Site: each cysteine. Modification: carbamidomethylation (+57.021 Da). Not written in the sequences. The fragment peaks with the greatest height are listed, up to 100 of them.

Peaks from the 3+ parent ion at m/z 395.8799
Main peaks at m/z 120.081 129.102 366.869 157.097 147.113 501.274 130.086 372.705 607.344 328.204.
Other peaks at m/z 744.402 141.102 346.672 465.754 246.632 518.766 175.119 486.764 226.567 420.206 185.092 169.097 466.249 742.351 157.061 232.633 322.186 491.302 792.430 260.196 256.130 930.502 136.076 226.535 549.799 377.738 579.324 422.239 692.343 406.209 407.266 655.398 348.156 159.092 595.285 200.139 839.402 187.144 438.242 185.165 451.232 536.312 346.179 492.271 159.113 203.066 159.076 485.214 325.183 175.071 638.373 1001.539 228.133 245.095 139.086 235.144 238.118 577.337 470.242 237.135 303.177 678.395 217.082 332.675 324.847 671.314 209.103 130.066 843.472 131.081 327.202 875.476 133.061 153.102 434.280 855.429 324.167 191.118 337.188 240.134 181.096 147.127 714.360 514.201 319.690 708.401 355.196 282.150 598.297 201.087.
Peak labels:
m/z 147.113: y1
m/z 260.196: y2
m/z 407.266: y3
m/z 536.312: y4
m/z 607.344: y5
m/z 744.402: y6
m/z 372.705: y6^2
m/z 843.472: y7
m/z 422.239: y7^2
m/z 930.502: y8
m/z 465.754: y8^2
m/z 1001.539: y9
m/z 501.274: y9^2
m/z 549.799: y10^2
m/z 366.869: y10^3
m/z 185.092: b2
m/z 256.130: b3
m/z 129.102: y1-H2O
m/z 130.086: y1-NH3
m/z 492.271: y9-H2O^2
m/z 238.118: b3-H2O
m/z 157.097: a2
m/z 228.133: a3
m/z 131.081: internal AS-CO
m/z 141.102: internal PA-CO
m/z 159.076: internal AS
m/z 169.097: internal PA
m/z 201.087: internal AE
m/z 209.103: internal HA
m/z 237.135: internal VH
m/z 324.167: internal SVH
m/z 348.156: internal AEF
m/z 355.196: internal PASV
m/z 485.214: internal HAEF
m/z 120.081: immonium F
Sequences that fit:
1) SPASVHAEFLK, probability 99%
Formula: C54H84N14O16 | Calculated monoisotopic mass: 1184.6190 Da | Precursor error: -0.9 ppm | Share of listed intensity explained: 58% | Backbone bonds with an ion: 10 of 10 | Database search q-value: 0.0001 | Source protein: Iron only hydrogenase large subunit (Ferpe_0857, H9UBS8) | Position in protein: 171-181 | Protein's organism: Fervidobacterium pennivorans | Neutral mass: 1184.618 Da | Residues whose order the peaks leave open: none
Apparently also in the isolation window: FPM(ox)NVKEFR, 3+, precursor 395.20. Ions: y1 175.119, y2 322.186, y3 451.232, y4 579.324, y5 678.395, y6 792.430

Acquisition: The sample was prepared from Fervidobacterium pennivorans DSM 9078. Recorded for this sample: strain: DSM 9078; genome: CP003260. For digestion, trypsin was used. The instrument used was Orbitrap Exploris 480.